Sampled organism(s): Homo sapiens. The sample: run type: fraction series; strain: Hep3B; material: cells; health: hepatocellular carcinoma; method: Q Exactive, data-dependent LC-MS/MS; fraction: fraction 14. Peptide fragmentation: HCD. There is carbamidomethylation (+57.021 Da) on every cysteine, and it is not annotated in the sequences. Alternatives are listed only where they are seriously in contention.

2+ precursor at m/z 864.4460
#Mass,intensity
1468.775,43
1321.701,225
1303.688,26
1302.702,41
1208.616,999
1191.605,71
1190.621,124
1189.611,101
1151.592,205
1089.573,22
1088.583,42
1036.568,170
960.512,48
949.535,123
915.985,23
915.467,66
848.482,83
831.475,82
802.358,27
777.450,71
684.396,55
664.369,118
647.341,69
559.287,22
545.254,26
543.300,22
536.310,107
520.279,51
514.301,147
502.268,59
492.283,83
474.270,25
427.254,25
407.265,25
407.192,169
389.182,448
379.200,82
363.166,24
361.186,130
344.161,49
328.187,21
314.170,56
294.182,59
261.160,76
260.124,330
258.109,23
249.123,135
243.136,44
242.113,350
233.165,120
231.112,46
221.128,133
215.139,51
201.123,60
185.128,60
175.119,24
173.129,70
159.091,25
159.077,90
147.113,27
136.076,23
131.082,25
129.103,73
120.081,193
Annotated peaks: 147.113 = y1 +K, 294.182 = y2 +F, 407.265 = y3 +L, 536.310 = y4 +E, 664.369 = y5 +Q, 777.450 = y6 +I, 848.482 = y7 +A, 949.535 = y8 +T, 1036.568 = y9 +S, 1151.592 = y10 +N[Deamidated], 1208.616 = y11 +G, 1321.701 = y12 +I, 1468.775 = y13 +F, 159.077 = b2 +AS, 260.124 = b3 +T, 407.192 = b4 +F, 520.279 = b5 +I, 129.103 = y1-H2O, 647.341 = y5-NH3, 1190.621 = y11-H2O, 1191.605 = y11-NH3, 1303.688 = y12-H2O, 242.113 = b3-H2O, 389.182 = b4-H2O, 502.268 = b5-H2O, 559.287 = b6-H2O, 131.082 = a2, 379.200 = a4, 492.283 = a5, 185.128 = int. AI, 215.139 = int. EL-CO, 221.128 = int. TF-CO, 231.112 = int. TF-H2O, 233.165 = int. FI-CO, 243.136 = int. EL, 249.123 = int. TF, 258.109 = int. QE, 261.160 = int. FI, 120.081 = imm. F
Leading candidate: ASTFIGN[Deamidated]STAIQELFK
Est. probability: 99%
Explained intensity: 81% | Protein's organism: Homo sapiens | Observed mass: 1726.877 Da | Stretches of unproven order: A1-S2